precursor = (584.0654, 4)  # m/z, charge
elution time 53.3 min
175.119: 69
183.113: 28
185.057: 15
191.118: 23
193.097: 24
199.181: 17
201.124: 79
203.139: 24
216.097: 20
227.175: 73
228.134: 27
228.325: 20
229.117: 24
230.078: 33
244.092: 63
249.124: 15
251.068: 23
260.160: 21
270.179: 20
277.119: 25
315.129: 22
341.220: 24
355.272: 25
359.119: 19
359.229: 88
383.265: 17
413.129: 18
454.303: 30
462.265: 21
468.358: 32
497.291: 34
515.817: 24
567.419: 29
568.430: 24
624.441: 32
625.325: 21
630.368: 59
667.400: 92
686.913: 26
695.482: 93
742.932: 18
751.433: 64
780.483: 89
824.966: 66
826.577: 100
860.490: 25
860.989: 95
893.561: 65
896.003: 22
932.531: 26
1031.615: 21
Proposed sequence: IDNEAAAFELTQHLIGLGHKR
Chance of being right: 99%
Also possible: nothing close
Modifications: none
Formula: C103H165N31O31
Theoretical neutral mass: 2332.2288 Da
Precursor mass error: +1.6 ppm
Intensity explained: 42%
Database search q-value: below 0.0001
Order not shown by the fragments: I1-D2, N3-A5, T11-Q12, G16-L17, G18-K20
What each peak is: 175.119: y1 | 201.124: a2 | 228.134: int(GLG) | 229.117: b2 | 315.129: int(NEA) | 341.220: int(IGLG) | 359.119: int(DNE) | 497.291: y4 | 515.817: y9(2+) | 630.368: y11(2+) | 667.400: y6 | 686.913: y12(2+) | 751.433: y13(2+) | 780.483: y7 | 824.966: y14(2+) | 860.490: y15(2+) | 893.561: y8 | 896.003: y16(2+)

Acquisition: The sample was taken from Caulobacter vibrioides. Sample details: strain: NA1000 derivative; material: cells; extract: anti-FLAG co-immunoprecipitation after formaldehyde crosslinking. The enzyme used for digestion was trypsin. The fragmentation method was HCD, and the measurements were made on Q Exactive Plus.